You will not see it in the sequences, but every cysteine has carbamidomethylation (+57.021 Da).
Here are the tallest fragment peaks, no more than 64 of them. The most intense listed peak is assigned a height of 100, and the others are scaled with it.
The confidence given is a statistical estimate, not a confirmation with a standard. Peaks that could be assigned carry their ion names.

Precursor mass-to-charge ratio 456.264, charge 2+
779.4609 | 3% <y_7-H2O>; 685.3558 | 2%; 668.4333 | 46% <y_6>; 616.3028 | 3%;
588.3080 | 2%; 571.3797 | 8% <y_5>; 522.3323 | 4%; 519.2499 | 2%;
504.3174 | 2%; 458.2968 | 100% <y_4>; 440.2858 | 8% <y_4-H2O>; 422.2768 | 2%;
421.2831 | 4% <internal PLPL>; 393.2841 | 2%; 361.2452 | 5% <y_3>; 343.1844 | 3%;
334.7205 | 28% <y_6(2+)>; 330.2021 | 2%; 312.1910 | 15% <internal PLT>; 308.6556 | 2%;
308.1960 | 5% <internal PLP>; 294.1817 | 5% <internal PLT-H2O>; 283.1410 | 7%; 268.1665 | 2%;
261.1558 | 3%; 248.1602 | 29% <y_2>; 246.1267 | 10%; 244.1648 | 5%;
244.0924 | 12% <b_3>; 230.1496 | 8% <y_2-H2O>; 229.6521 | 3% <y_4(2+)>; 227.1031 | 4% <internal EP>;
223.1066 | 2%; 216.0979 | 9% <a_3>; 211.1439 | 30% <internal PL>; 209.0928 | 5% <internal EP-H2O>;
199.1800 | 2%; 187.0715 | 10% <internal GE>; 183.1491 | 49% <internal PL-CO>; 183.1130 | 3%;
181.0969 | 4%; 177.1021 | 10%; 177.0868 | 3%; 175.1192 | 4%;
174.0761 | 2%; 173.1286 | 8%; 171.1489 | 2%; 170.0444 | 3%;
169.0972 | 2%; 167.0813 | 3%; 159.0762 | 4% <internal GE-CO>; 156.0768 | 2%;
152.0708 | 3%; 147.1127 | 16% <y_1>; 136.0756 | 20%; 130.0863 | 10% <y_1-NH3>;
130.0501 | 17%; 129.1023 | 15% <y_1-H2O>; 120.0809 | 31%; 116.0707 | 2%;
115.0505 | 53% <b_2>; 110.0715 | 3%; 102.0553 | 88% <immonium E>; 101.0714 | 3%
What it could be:
1. GGEPLPLTK, 99%
Mods: none
Formula: C41H70N10O13
Monoisotopic mass: 910.5124 Da
Cleavages seen: 7 of 8
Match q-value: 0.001
Precursor neutral mass: 910.513 Da
Order not shown by the fragments: none

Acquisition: Cleavage enzyme: trypsin. Precursors were fragmented using HCD; instrument: Q Exactive HF.